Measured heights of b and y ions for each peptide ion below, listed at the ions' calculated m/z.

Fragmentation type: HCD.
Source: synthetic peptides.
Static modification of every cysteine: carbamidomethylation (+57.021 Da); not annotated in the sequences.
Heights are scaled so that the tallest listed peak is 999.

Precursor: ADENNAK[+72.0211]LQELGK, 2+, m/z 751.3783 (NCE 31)
147.113 428 y1
187.071 717 b2
204.134 999 y2
317.218 341 y3
446.261 535 y4
544.200 166 b5
574.320 479 y5
658.346 48 y11^2
687.404 747 y6
815.353 5 b7
887.520 587 y7
958.557 484 y8
1072.600 360 y9
1185.538 34 b10
1186.643 103 y10
1315.685 25 y11

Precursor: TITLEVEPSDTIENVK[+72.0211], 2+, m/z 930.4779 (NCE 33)
215.139 999 b2
316.187 559 b3
429.271 142 b4
558.313 190 b5
561.288 152 y4
674.372 42 y5
775.420 75 y6
890.447 39 y7
977.479 60 y8
1074.531 947 y9
1203.574 543 y10
1302.642 429 y11
1431.685 255 y12
1544.769 85 y13
1645.817 54 y14

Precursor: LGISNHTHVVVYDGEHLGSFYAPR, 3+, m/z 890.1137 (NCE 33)
171.113 38 b2
175.119 161 y1
272.172 122 y2
343.209 66 y3
371.229 39 b4
430.722 89 b8^2
480.257 167 b9^2
506.272 81 y4
524.272 209 y9^2
529.791 105 b10^2
579.325 89 b11^2
617.304 142 y11^2
622.331 114 b6
653.341 67 y5
723.378 72 b7
740.373 144 y6
756.349 51 y13^2
797.394 999 y7
805.884 92 y14^2
860.437 133 b8
879.932 86 b16^2
910.478 620 y8
959.506 146 b9
1024.005 60 y18^2
1047.537 126 y9
1058.574 134 b10
1157.643 68 b11
1176.580 81 y10
1233.601 181 y11
1348.628 131 y12
1435.733 88 b13
1511.691 139 y13
1610.760 72 y14
1621.797 160 b15
1709.828 88 y15